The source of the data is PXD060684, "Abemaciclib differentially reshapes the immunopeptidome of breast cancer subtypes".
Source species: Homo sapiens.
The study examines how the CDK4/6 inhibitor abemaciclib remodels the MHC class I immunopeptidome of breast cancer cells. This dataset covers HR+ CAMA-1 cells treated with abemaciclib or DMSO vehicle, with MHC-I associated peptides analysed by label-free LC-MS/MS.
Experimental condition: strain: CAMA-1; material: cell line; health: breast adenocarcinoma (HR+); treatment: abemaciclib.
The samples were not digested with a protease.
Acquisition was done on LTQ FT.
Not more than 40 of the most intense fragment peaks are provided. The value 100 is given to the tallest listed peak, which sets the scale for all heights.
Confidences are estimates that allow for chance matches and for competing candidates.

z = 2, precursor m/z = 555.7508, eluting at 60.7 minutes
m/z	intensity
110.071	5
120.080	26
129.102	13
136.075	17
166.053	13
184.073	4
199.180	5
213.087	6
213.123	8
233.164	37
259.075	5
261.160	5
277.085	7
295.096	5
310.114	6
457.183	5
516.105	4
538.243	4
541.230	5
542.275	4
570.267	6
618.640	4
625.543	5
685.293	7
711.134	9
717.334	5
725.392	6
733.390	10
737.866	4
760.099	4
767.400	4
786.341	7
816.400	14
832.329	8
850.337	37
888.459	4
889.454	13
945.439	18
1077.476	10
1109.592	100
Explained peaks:
mz,ion
850.337,y7
233.164,a2
120.080,immonium F
945.439,b8
816.400,b7
166.053,y1
832.329,y7-H2O
786.341,y7-CH4SO
277.085,y2-H2O
310.114,internal-DGH
570.267,b5
295.096,y2
457.183,internal-DGHF
541.230,y4
717.334,b6
261.160,b2
110.071,immonium H
542.275,a5
Plausible peptides: {"FIDGHFVEM[Oxidation]": "confident, 99%"}
Elemental formula: C51H71N11O15S | Theoretical neutral mass: 1109.4852 Da | Mass error: +1.7 ppm | Protein match: Uncharacterized protein KIAA0232 (KIAA0232, Q92628) | Taxon: Homo sapiens | Neutral mass: 1109.487 Da